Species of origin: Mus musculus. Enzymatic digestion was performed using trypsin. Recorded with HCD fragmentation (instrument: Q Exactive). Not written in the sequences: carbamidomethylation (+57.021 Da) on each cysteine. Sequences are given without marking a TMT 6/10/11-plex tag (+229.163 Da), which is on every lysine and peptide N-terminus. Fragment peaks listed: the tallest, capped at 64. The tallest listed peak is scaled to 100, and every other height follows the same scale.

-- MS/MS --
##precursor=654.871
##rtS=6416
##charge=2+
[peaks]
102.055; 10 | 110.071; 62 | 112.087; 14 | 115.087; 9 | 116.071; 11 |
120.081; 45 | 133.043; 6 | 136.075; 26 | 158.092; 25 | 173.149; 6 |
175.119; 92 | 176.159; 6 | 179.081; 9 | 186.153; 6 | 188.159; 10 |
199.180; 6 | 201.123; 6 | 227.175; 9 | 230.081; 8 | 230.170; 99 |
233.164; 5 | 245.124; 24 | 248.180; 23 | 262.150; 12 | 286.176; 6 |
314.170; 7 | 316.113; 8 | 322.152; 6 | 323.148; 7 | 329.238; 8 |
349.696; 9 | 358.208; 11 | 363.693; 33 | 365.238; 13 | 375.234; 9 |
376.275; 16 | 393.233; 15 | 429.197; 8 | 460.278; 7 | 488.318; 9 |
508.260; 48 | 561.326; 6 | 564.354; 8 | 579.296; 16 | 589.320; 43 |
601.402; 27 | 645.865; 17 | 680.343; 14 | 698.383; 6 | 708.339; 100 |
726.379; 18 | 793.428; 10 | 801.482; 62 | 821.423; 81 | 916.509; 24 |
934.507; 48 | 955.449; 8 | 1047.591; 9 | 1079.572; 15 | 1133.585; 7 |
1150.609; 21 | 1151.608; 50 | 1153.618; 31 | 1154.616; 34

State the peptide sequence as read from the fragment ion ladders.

For the precursor at m/z 654.871 in charge state 2+, the neutral mass is 1307.727 Da.

From the C-terminus, the y series, with water plus one proton (19.018) as its origin:
y1 175.119: +156.101 = R
y2 262.150: +87.031 = S
y3 375.234: +113.084 = L/I
y4 488.318: +113.084 = L/I
y5 601.402: +113.084 = L/I
y7 801.482: +200.080 = possibly A + E (order not shown)
y8 916.509: +115.027 = D
Whole peptide (MH+) minus the last y ion: 392.23 = Y with the terminal +229.16

b series read N-terminus first; origin at a proton (1.007):
b1 393.233: +392.226 = Y with the terminal +229.16
b2 508.260: +115.027 = D
b3 579.296: +71.036 = A
b4 708.339: +129.043 = E
b5 821.423: +113.084 = L/I
b6 934.507: +113.084 = L/I
b7 1047.591: +113.084 = L/I
Interval from the last b ion to the full peptide (MH+ less H2O): 243.13 = possibly R + S (order not shown)

Sequence matched: YDAEILLSR (theoretical mass 1307.729 Da). The mass differences alone cannot distinguish L from I.

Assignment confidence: 0.99
Labelled peaks: imm(E) = 102.055, imm(R-NH3) = 112.087, imm(Y) = 136.075, y1-NH3 = 158.092, y1 = 175.119, int(IL-CO) = 199.180, int(LS) = 201.123, int(IL) = 227.175, cleaved tag = 230.170, y2-NH3 = 245.124, y2 = 262.150, int(AEI) = 314.170, int(DAE) = 316.113, y3-NH3 = 358.208, a1 = 365.238, y3 = 375.234, b1 = 393.233, int(DAEI) = 429.197, y4 = 488.318, b2 = 508.260, b3 = 579.296, y5 = 601.402, parent-H2O++ = 645.865, a4 = 680.343, b4 = 708.339, a5 = 793.428, y7 = 801.482, b5 = 821.423, y8 = 916.509, b6 = 934.507, b7 = 1047.591